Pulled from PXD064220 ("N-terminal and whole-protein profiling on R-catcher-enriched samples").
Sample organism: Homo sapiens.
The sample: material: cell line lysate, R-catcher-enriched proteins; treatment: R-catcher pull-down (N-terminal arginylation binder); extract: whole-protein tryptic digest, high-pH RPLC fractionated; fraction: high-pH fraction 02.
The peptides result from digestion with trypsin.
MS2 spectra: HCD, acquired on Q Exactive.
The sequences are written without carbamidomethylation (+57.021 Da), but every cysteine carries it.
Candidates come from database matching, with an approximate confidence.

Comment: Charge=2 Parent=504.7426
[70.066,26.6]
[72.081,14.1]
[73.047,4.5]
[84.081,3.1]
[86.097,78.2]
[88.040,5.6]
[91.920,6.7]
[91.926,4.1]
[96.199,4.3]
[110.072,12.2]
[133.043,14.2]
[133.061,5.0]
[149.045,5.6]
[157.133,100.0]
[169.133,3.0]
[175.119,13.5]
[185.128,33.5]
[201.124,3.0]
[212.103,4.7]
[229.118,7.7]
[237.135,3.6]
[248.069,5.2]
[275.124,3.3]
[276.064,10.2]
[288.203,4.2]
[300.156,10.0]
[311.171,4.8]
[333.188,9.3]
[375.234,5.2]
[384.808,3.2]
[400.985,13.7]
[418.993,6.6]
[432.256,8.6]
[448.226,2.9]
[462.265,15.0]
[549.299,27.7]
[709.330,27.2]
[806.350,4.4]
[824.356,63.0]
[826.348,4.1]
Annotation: 157.133 a2, 86.097 imm(L/I), 824.356 y7, 185.128 b2, 549.299 y5, 709.330 y6, 462.265 y4, 133.043 imm(C(cam)), 175.119 y1, 276.064 internal-DC, 300.156 b3, 229.118 internal-LD, 88.040 imm(D), 248.069 internal-CS, 375.234 y3, 806.350 y7-H2O, 288.203 y2, 201.124 internal-SI
Best match: ALDCSSSIR
Confidence: 0.99
Alternatives: none in contention
PTMs: only the fixed ones; Formula: C39H69N13O16S; Theoretical neutral mass: 1007.4706 Da; Error: +0.1 ppm; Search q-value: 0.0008; Taxon: Homo sapiens; Neutral mass: 1007.471 Da